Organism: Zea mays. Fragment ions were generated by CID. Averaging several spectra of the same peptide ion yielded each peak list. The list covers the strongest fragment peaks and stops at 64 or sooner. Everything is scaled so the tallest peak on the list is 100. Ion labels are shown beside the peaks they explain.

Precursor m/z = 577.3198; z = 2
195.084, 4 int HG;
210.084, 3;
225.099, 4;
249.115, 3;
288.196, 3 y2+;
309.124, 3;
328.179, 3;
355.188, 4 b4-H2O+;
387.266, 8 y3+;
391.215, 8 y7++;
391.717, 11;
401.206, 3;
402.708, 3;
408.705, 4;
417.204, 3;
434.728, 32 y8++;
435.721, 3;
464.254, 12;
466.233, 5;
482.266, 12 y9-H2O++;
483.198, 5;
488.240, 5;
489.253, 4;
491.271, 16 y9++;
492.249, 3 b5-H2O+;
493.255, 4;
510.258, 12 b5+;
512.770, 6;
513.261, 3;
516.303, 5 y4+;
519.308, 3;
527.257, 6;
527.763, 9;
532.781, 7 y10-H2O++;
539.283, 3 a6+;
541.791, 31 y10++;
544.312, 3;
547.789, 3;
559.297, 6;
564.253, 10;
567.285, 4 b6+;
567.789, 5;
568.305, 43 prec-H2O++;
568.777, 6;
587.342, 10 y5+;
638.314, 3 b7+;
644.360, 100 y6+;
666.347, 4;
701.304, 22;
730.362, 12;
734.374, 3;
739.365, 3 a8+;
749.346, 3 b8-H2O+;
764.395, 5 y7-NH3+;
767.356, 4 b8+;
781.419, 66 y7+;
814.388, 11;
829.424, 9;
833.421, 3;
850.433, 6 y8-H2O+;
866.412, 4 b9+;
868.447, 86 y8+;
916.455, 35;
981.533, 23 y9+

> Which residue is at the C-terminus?
The residue is arginine (R).

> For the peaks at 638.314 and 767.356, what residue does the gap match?
The step is 129.042; glutamate (E) has residue mass 129.043 and matches it.

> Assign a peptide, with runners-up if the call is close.
ATISHGAEVIR
Chance of being right: 99%
Close rivals: none in contention